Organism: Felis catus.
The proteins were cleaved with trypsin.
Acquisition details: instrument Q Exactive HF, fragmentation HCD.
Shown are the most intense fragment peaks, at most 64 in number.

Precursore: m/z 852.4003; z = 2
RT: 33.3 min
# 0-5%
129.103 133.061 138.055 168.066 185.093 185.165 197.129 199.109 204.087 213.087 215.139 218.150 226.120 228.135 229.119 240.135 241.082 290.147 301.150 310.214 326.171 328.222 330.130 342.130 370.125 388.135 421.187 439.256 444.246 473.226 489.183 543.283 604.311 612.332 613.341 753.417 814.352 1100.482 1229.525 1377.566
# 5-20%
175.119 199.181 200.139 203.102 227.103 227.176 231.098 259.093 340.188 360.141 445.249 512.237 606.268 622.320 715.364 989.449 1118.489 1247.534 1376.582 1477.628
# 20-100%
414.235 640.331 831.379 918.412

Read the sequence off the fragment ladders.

The precursor m/z of 852.4003 at charge 2+ translates to a neutral mass of 1702.786 Da.

With water plus a proton (19.018) as the starting point, the y ladder from the C-terminus reads:
y1 175.119: +156.101 = R
y2 290.147: +115.028 = D
y3 421.187: +131.040 = M
y5 606.268: +185.081 = a gap that may be A + N, or G + Q (this step gives no order)
y7 831.379: +225.111 = a gap that may be P + Q (this step gives no order)
y8 918.412: +87.033 = S
y9 989.449: +71.037 = A
y10 1118.489: +129.040 = E
y11 1247.534: +129.045 = E
y12 1376.582: +129.048 = E
y13 1477.628: +101.046 = T
Spacing between the final y ion and MH+: 226.17 = a mass that would fit L/I + L/I

b ladder, read from the N-terminal end, beginning with a proton (1.007):
b2 227.176: +226.169 = a mass that would fit L/I + L/I
b3 328.222: +101.046 = T

From these steps alone: {226.169}TEEEAS{225.111}{185.081}MDR.

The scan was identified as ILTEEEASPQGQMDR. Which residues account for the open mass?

226.169: IL, 226.168 by calculation
225.111: PQ, 225.111 by calculation
185.081: GQ, 185.080 by calculation
Total: 1702.783 Da calculated, 1702.786 Da from the precursor.

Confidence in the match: 0.99
Interpreted peaks: {"y1": 175.119, "int(SP)": 185.093, "int(LT-H2O)": 197.129, "a2": 199.181, "int(TE-CO)": 203.102, "int(TE-H2O)": 213.087, "int(LT)": 215.139, "int(PQ)": 226.120, "b2": 227.176, "int(TE)": 231.098, "int(EE-H2O)": 241.082, "int(EE)": 259.093, "y2": 290.147, "b3-H2O": 310.214, "b3": 328.222, "int(EEA)": 330.130, "int(TEE-H2O)": 342.130, "int(TEE)": 360.141, "int(EEE-H2O)": 370.125, "int(EEE)": 388.135, "y3": 421.187, "b4-H2O": 439.256, "int(LTEE)": 473.226, "int(TEEE)": 489.183, "y5": 606.268, "y7-NH3": 814.352, "y7": 831.379, "y8": 918.412, "y9": 989.449, "y10-H2O": 1100.482, "y10": 1118.489, "y11-H2O": 1229.525, "y11": 1247.534, "y12": 1376.582, "y13": 1477.628}